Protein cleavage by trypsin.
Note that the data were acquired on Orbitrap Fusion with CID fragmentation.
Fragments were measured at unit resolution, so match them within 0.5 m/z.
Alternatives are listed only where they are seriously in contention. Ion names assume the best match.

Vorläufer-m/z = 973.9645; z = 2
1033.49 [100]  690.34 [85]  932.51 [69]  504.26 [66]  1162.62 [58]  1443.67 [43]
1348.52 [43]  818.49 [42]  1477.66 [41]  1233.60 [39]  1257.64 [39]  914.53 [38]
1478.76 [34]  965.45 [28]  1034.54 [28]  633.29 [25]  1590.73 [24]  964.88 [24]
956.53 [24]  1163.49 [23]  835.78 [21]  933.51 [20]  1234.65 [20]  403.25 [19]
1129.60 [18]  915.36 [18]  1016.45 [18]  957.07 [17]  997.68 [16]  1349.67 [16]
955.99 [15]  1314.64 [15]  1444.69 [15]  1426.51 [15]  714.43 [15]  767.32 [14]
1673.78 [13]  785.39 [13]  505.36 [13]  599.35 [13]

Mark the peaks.
y9	1033.49
y6	690.34
y8	932.51
y4	504.26
y10	1162.62
b14	1443.67
y12	1348.52
y7	818.49
y13	1477.66
y11	1233.60
b12	1257.64
b9	914.53
y13 13C	1478.76
y9 13C	1034.54
y5	633.29
y14	1590.73
prec-H2O++	964.88
y10 13C	1163.49
y8 13C	933.51
y11 13C	1234.65
y3	403.25
b11	1129.60
b9 13C	915.36
y9-NH3	1016.45
y12 13C	1349.67
b13	1314.64
b14 13C	1444.69
b7	714.43
b8-H2O	767.32
b16	1673.78
b8	785.39
y4 13C	505.36
b6	599.35

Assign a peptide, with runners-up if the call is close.
LTAALEDAETNQGETEVR 0.99

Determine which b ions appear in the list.
b6, b7, b8, b9, b11, b12, b13, b14 and b16.

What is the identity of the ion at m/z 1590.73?
The identity of the m/z 1590.73 peak is y14: the last 14 residues (LEDAETNQGETEVR), charge 1+.

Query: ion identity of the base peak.
That peak, m/z 1033.49, is y9: the last 9 residues (TNQGETEVR), charge 1+.

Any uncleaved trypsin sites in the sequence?
No missed cleavages.